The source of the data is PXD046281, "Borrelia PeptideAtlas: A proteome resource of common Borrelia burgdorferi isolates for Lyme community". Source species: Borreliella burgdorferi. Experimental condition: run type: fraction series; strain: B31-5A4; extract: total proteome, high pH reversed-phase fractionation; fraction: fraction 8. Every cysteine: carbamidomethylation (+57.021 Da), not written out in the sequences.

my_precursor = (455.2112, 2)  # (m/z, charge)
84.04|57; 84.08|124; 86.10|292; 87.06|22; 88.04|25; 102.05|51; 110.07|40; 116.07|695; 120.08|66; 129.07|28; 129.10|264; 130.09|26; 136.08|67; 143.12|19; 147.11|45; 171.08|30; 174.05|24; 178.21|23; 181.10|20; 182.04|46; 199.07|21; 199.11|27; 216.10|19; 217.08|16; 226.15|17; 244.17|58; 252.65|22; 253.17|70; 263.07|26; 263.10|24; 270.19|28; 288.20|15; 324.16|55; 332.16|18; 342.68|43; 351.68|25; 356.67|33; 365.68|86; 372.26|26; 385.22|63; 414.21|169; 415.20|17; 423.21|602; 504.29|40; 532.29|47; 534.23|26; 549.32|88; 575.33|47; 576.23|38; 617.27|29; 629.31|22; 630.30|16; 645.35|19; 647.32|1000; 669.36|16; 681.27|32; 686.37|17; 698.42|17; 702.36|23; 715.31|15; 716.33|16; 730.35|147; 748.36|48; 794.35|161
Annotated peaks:
116.07	y1 +P
263.10	y2 +M[+15.9949]
270.19	b2 +IR
385.22	b3 +D
532.29	b4 +F
647.32	b5 +D
324.16	b5^2+
794.35	b6 +M[+15.9949]
199.11	y2-CH4SO
576.23	y5-CH4SO
253.17	b2-NH3
629.31	b5-H2O
730.35	b6-CH4SO
504.29	a4
423.21	parent-CH4SO^2+
263.07	DM[+15.9949] internal
534.23	RDFD internal
86.10	Imm-L/I
88.04	Imm-D
120.08	Imm-F
Proposed peptide: IRDFDM[+15.9949]P [0.99]
Mods: oxidation on M6; Monoisotopic mass: 908.4062 Da; Cleavages seen: 5 of 6